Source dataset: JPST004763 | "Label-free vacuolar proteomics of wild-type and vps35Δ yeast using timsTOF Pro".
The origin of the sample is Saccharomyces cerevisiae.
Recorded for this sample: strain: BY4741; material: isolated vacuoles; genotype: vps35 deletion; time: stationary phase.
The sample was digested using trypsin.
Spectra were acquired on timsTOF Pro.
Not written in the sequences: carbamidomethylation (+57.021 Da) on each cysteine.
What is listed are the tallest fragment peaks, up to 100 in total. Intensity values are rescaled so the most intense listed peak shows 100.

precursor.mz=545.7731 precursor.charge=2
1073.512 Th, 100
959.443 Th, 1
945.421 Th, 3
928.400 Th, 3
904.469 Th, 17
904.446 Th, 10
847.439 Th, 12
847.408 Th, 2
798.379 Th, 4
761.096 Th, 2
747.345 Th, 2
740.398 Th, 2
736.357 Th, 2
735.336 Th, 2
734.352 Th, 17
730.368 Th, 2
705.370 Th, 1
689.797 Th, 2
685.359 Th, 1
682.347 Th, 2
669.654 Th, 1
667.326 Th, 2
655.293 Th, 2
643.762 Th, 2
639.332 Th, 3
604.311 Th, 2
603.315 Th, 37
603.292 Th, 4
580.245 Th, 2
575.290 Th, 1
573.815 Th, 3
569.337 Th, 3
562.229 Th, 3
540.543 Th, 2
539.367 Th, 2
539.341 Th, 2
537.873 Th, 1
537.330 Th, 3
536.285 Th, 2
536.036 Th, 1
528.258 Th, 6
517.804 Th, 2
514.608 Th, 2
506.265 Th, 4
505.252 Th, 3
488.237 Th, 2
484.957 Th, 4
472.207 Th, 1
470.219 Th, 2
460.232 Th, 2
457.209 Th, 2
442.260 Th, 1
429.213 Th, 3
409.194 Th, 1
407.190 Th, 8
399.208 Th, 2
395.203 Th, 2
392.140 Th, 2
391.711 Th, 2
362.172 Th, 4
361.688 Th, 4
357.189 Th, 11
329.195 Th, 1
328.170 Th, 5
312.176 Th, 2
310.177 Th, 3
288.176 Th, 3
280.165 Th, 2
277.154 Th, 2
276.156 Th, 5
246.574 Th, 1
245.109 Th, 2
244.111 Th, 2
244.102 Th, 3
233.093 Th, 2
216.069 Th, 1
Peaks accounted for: 276.16 y2, 407.19 y3, 506.27 y4, 603.32 y5, 734.35 y6, 847.44 y7, 904.47 y8, 244.11 b2, 357.19 b3, 488.24 b4, 470.22 b4-H2O, 329.20 a3, 328.17 int(MPV), 399.21 int(GLMP), 457.21 int(PVME)
Putative IDs:
  WGLMPVMEK 99%
Modified residues: none; Chemical formula: C50H79N11O12S2; Mass error: -3.2 ppm; Cleavages seen: 7 of 8; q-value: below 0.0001; From protein: rRNA processing protein RCL1 (RCL1, Q08096); Location: 135-143; Taxon: Saccharomyces cerevisiae; Measured neutral mass: 1089.532 Da